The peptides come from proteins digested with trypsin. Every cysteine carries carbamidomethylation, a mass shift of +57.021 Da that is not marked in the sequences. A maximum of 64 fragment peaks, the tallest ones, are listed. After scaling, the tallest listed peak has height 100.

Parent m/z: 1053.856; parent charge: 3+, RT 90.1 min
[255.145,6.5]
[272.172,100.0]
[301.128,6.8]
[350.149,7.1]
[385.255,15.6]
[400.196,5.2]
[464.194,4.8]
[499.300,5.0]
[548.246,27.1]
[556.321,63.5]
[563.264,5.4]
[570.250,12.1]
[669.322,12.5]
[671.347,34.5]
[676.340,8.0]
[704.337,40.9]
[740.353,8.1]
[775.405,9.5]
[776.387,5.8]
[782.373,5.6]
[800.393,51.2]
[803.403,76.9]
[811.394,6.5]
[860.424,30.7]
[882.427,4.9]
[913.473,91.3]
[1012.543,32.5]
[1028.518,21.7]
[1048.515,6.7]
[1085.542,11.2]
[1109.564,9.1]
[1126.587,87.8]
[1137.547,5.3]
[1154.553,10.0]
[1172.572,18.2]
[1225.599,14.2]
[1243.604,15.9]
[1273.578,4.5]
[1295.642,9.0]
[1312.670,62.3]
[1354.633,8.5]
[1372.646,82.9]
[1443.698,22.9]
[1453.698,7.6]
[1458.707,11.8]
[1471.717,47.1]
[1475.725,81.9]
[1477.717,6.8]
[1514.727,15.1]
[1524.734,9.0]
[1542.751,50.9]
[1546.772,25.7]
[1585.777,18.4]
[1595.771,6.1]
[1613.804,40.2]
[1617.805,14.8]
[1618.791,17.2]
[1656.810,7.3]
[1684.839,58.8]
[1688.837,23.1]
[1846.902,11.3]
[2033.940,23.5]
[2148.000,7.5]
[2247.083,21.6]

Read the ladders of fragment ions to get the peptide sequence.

The precursor at m/z 1053.856, charge 3+, has a neutral mass of 3158.546 Da.

y series, read from the C-terminus, beginning at water plus a proton (19.018):
y2 272.172: +253.154 = a gap that could be P + R
y3 385.255: +113.083 = L/I
y4 499.300: +114.045 = N
y5 556.321: +57.021 = G
y6 671.347: +115.026 = D
y7 800.393: +129.046 = E
y8 913.473: +113.080 = L/I
y9 1012.543: +99.070 = V
y10 1126.587: +114.044 = N
y11 1312.670: +186.083 = W
y12 1475.725: +163.055 = Y
y13 1546.772: +71.047 = A
y14 1617.805: +71.033 = A
y15 1688.837: +71.032 = A
The last y ion falls 1470.72 short of MH+, which corresponds to a stretch of undetermined residues

b ions, from the N-terminus, starting at a proton (1.007):
b 548.246: +547.239 = a stretch of undetermined residues
b 704.337: +156.091 = a gap that could be R, or G + V
b 803.403: +99.066 = V
b 860.424: +57.021 = G
b 1028.518: +168.094 = a gap that could be A + P
b 1085.542: +57.024 = G
b 1172.572: +87.030 = S
b 1243.604: +71.032 = A
b 1372.646: +129.042 = E
b 1471.717: +99.071 = V
b 1542.751: +71.034 = A
b 1613.804: +71.053 = A
b 1684.839: +71.035 = A
b 2247.083: +562.244 = a stretch of undetermined residues

What the steps support is (547.239 Da)(156.091 Da)VG(168.094 Da)GSAEVAAAYWNVLEDGNL(253.154 Da); they leave the rest open. Any L could be I.

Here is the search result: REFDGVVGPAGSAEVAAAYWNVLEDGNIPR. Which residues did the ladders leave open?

Gap 547.239 -> REFD (547.239)
Gap 156.091 -> GV (156.090)
Gap 168.094 -> PA (168.090)
Gap 253.154 -> PR (253.154)
The peptide's calculated mass is 3158.542 Da.

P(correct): 99%
Assignments: 272.172 (y2), 385.255 (y3), 499.300 (y4), 556.321 (y5), 671.347 (y6), 800.393 (y7), 913.473 (y8), 1012.543 (y9), 1126.587 (y10), 1312.670 (y11), 1475.725 (y12), 1546.772 (y13), 1617.805 (y14), 1688.837 (y15), 548.246 (b4), 704.337 (b6), 803.403 (b7), 860.424 (b8), 1028.518 (b10), 1085.542 (b11), 1172.572 (b12), 1243.604 (b13), 1372.646 (b14), 1471.717 (b15), 1542.751 (b16), 1613.804 (b17), 1684.839 (b18), 2148.000 (b21), 2247.083 (b22), 255.145 (y2-NH3), 782.373 (y7-H2O), 1109.564 (y10-NH3), 1295.642 (y11-NH3), 1458.707 (y12-NH3), 1154.553 (b12-H2O), 1225.599 (b13-H2O), 1354.633 (b14-H2O), 1453.698 (b15-H2O), 1524.734 (b16-H2O), 1595.771 (b17-H2O), 676.340 (a6), 775.405 (a7), 301.128 (int. WN), 350.149 (int. YW), 400.196 (int. WNV), 464.194 (int. YWN), 563.264 (int. YWNV)